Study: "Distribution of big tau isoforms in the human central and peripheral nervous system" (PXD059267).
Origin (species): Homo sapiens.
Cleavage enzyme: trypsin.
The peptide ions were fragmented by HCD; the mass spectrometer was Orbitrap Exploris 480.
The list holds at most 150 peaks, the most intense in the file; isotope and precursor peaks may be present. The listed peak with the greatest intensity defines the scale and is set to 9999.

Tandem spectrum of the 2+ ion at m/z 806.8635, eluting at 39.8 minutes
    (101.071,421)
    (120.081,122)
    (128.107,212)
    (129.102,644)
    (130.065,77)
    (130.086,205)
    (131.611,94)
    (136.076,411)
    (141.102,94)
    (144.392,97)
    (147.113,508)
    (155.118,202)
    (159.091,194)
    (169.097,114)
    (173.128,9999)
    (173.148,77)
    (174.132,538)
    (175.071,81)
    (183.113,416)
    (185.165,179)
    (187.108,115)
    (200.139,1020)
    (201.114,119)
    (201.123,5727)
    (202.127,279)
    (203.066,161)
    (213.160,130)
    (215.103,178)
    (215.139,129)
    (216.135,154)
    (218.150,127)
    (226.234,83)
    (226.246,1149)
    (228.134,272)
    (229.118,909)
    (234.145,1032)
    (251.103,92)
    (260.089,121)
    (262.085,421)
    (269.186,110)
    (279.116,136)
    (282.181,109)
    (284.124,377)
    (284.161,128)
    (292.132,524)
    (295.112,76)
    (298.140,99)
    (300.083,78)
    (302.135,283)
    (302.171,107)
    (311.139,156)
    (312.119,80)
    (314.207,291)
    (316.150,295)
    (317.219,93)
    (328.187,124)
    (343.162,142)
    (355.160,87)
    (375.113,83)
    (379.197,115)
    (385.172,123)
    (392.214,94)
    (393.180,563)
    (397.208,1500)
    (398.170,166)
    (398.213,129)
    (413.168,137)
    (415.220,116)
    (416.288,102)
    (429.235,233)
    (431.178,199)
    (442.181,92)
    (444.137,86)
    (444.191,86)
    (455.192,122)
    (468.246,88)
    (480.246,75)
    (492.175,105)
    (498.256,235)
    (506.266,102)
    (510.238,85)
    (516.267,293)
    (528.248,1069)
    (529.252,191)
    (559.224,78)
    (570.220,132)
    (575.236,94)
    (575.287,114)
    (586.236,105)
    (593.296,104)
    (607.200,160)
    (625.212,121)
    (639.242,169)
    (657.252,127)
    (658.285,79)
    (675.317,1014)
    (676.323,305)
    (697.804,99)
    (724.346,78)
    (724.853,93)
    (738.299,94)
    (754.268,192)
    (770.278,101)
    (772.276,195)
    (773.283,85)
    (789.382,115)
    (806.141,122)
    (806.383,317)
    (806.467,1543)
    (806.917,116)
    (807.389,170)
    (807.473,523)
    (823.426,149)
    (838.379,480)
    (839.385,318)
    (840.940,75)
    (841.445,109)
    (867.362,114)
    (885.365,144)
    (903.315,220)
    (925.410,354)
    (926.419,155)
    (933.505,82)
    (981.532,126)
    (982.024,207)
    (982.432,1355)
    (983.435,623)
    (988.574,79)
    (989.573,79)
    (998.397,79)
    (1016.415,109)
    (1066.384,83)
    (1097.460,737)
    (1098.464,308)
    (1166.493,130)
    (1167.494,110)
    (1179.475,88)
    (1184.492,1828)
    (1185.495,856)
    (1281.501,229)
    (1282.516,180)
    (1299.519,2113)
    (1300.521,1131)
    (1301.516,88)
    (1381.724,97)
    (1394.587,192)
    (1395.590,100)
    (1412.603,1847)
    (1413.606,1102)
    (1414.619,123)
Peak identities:
120.081,imm(F)
129.102,y(1)-H2O
130.086,y(1)-NH3
136.076,imm(Y)
147.113,y(1)
173.128,a(2)
174.132,a(2) iso1
175.071,int. DS-CO
183.113,b(2)-H2O
185.165,int. VL-CO
201.123,b(2)
202.127,b(2) iso1
203.066,int. DS
213.160,int. VL
216.135,y(2)-H2O
229.118,int. LD
234.145,y(2)
251.103,int. SY
260.089,int. SDG
279.116,int. FM
295.112,int. MY
298.140,int. LDS-H2O
311.139,int. YF
314.207,b(3)
316.150,int. LDS
328.187,int. VLD
375.113,int. DSDG
379.197,y(3)-H2O
397.208,y(3)
398.170,int. SYF
398.213,y(3) iso1
415.220,int. VLDS
429.235,b(4)
431.178,int. LDSD
442.181,int. YFM
455.192,int. GSYF
498.256,b(5)-H2O
510.238,y(4)-H2O
516.267,b(5)
528.248,y(4)
529.252,y(4) iso1
658.285,y(5)-NH3
675.317,y(5)
676.323,y(5) iso1
697.804,y(12)-H2O^2
838.379,y(6)
839.385,y(6) iso1
925.410,y(7)
926.419,y(7) iso1
982.432,y(8)
983.435,y(8) iso1
1097.460,y(9)
1098.464,y(9) iso1
1184.492,y(10)
1185.495,y(10) iso1
1281.501,y(11)-H2O
1282.516,y(11)-H2O iso1
1299.519,y(11)
1300.521,y(11) iso1
1301.516,y(11) iso2
1394.587,y(12)-H2O
1395.590,y(12)-H2O iso1
1412.603,y(12)
1413.606,y(12) iso1
1414.619,y(12) iso2
Peptide matches: {"TVLDSDGSYFMYSK": "high"}
Mods: none; Formula: C72H105N15O25S; Calculated monoisotopic mass: 1611.7127 Da; Matched intensity: 73%; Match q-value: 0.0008; Peptide ends: one end was not made by the enzyme